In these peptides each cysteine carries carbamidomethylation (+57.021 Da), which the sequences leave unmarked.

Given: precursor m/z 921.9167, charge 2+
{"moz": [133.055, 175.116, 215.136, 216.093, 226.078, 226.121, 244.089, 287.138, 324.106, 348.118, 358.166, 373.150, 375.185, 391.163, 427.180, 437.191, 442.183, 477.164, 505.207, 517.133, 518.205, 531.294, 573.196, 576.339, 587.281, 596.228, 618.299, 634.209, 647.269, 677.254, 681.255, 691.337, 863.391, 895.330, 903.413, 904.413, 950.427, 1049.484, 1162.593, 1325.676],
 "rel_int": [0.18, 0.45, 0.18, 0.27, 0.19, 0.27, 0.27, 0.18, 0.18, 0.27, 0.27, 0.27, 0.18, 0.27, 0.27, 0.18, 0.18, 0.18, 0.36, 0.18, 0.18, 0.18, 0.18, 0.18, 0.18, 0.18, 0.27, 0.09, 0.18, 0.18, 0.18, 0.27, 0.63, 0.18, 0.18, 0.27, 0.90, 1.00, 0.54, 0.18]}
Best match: IEDCYIVSGDDCVAVK
How sure: highly likely
Mods: only the fixed ones
Chemical formula: C77H123N19O29S2
Theoretical neutral mass: 1841.8176 Da
Share of listed intensity explained: 36%
Order not fixed by the main ion series: I1-D3, C4-Y5, G9-D10, D11-K16
Ions assigned:
- 1049.484: y10
- 950.427: y9
- 863.391: y8
- 1162.593: y11
- 358.166: b3
- 691.337: y6
- 215.136: a2
- 681.255: b5

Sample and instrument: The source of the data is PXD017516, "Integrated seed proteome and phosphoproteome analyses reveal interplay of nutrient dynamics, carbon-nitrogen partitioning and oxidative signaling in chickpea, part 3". Species of origin: Cicer arietinum. Conditions of this sample: material: seed; extract: TiO2 phosphopeptide enrichment. Peptides were produced with trypsin as the protease. Acquisition instrument: TripleTOF 6600.